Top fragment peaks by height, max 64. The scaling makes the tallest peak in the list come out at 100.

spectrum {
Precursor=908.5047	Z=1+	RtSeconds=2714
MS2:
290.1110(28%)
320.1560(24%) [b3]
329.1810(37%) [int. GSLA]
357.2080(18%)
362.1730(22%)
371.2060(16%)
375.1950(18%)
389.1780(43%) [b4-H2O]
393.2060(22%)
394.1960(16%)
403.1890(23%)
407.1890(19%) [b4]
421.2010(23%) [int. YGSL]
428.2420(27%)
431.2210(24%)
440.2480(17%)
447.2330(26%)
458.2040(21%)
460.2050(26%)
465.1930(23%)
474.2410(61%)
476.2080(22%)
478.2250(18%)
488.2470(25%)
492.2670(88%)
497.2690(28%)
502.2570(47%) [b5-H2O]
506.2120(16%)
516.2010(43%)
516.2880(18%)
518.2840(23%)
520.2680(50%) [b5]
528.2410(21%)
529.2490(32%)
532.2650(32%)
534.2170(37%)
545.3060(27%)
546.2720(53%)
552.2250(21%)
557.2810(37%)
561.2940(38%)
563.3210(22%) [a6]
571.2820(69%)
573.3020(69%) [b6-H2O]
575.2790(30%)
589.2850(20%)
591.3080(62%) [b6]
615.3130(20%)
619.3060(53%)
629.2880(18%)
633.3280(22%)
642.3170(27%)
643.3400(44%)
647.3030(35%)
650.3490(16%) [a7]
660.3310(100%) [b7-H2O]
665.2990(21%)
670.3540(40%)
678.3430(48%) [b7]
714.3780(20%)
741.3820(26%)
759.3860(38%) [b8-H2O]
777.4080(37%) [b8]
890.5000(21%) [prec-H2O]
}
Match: VYGSLASVL
Confidence in the match: 0.99
Mods: none | Precursor mass error: -4.5 ppm | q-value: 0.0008 | Protein's organism: Homo sapiens | Observed mass: 907.497 Da

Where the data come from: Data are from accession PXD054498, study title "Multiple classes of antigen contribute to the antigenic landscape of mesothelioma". The sample was prepared from Homo sapiens. Recorded for this sample: material: pleural effusion cells; clinical group: epithelioid malignant pleural mesothelioma; extract: HLA class I peptides (W6/32 immunoprecipitation). The peptides under study were measured in the absence of a protease digestion step. Instrument of acquisition: Bruker Daltonics timsTOF series.